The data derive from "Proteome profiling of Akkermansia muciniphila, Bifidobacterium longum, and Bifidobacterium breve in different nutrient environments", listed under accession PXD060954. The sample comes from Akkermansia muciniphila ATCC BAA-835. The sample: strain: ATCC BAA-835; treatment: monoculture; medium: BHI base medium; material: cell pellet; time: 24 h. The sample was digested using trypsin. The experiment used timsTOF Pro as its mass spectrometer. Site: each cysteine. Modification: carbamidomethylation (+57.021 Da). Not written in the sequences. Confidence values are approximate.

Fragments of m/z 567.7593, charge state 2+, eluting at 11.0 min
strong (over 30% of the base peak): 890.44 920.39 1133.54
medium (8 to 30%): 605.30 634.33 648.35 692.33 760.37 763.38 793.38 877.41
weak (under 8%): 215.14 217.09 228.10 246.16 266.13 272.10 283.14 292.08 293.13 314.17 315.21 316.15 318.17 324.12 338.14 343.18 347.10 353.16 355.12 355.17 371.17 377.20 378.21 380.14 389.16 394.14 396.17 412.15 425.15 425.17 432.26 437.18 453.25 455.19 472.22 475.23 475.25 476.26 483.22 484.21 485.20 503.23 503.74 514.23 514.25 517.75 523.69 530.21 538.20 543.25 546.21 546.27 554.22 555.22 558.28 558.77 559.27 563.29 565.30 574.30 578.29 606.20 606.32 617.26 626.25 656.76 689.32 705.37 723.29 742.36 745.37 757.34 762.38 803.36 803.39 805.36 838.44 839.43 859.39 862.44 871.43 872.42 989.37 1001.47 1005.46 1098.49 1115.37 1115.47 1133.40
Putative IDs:
* EDPTSEVMAR: 99%
Elemental formula: C45H75N13O19S
Calculated monoisotopic mass: 1133.5023 Da
Error: +1.5 ppm
Matched intensity: 27%
Species: Akkermansia muciniphila
Observed mass: 1133.504 Da
Matched peaks:
890.44 → y8
692.33 → y6
793.38 → y7
605.30 → y5
476.26 → y4
377.20 → y3
503.23 → y9++
872.42 → y8-H2O
1005.46 → y9
514.25 → internal-PTSEV
246.16 → y2
316.15 → internal-SEV
425.17 → b4-H2O
324.12 → b3-H2O
530.21 → b5